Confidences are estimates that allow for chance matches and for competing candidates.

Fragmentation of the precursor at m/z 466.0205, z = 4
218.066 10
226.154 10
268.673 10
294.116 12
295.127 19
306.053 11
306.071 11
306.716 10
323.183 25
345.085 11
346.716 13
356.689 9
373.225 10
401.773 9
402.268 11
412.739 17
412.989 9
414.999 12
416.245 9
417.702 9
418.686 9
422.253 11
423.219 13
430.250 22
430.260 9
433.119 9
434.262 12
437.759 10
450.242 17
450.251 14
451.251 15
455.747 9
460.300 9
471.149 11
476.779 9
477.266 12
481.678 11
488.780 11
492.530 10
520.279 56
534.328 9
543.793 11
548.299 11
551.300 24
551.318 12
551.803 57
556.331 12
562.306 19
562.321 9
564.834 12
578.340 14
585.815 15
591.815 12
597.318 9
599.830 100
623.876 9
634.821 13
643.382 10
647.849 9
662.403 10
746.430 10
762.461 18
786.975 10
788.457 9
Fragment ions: 520.279 is y4 | 295.127 is y2 | 762.461 is b8 | 450.242 is b5 | 412.739 is y14⁴⁺ | 585.815 is y10²⁺ | 578.340 is b6 | 423.219 is y3 | 422.253 is a5 | 373.225 is b8-NH3²⁺ | 412.989 is y14⁴⁺+i
Proposed sequence: GGVHVKLANLSKHPKFE (90%)
Mods: none | Chemical formula: C85H137N25O22 | Monoisotopic mass: 1860.0370 Da | Explained intensity: 21% | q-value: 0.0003 | Source protein: Creatine kinase M-type (Ckm, P07310) | Position in protein: 293-309 | Taxon: Mus musculus | Measured neutral mass: 1860.053 Da

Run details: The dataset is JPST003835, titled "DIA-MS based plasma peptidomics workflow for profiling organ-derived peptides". Sample source (organism): Mus musculus. Conditions of this sample: material: muscle; extract: endogenous peptide extract. Proteolytic digestion was not part of the sample preparation. MS used: timsTOF HT.